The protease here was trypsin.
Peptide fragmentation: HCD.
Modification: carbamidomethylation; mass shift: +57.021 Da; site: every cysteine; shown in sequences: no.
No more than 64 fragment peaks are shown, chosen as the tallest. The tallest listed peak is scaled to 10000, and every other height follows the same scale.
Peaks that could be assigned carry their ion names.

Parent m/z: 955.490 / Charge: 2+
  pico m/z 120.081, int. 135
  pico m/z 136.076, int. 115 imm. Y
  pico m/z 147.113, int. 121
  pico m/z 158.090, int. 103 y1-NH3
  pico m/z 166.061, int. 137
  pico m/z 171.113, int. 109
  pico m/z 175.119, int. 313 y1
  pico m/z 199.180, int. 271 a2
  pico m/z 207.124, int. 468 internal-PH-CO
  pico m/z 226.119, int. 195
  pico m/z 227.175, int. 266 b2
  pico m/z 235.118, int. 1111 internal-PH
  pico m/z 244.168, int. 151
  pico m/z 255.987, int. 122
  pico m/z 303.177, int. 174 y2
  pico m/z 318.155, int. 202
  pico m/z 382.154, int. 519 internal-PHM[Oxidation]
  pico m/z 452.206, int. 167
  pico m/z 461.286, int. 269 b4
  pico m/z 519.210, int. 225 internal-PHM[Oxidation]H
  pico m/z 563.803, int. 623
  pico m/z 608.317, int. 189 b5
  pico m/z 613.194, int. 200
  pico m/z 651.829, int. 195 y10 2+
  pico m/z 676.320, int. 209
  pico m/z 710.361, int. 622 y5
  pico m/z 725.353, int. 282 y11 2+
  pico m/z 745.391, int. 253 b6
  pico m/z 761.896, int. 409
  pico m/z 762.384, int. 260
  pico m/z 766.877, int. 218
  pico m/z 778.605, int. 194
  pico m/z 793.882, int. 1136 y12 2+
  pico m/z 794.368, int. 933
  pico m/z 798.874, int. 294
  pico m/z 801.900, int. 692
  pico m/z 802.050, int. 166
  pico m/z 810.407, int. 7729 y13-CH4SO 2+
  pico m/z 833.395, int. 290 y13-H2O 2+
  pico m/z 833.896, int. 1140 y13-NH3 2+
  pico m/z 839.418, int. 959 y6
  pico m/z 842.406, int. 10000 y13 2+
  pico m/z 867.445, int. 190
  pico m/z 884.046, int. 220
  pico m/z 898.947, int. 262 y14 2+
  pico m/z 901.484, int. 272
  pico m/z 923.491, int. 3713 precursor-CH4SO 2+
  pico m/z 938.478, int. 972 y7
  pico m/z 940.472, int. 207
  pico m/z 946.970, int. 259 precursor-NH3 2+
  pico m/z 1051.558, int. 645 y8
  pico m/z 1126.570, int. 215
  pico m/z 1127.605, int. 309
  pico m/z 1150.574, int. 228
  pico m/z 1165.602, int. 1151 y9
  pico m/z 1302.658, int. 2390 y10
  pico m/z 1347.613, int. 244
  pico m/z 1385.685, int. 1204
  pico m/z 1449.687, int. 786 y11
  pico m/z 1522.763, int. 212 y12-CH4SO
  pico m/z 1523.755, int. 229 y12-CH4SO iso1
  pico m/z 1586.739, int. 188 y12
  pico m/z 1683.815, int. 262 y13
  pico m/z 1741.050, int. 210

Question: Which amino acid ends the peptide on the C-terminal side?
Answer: R, that is, arginine.

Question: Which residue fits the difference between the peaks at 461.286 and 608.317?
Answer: A difference of 147.031 is observed; it matches methionine (M) with oxidation, residue mass 147.035.

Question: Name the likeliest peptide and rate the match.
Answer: LLPHM[Oxidation]HNIVEYMLQR
ID confidence: high
Alternatives: none

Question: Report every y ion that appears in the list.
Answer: y1, y2, y5, y6, y7, y8, y9, y10, y11, y12, y13 and y14.

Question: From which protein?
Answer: Transportin-1 (TNPO1, Q92973), residues 258 to 272.

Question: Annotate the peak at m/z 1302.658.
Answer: The ion y10 accounts for m/z 1302.658: the last 10 residues (HNIVEYMLQR), charge 1+.

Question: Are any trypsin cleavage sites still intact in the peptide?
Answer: No, none.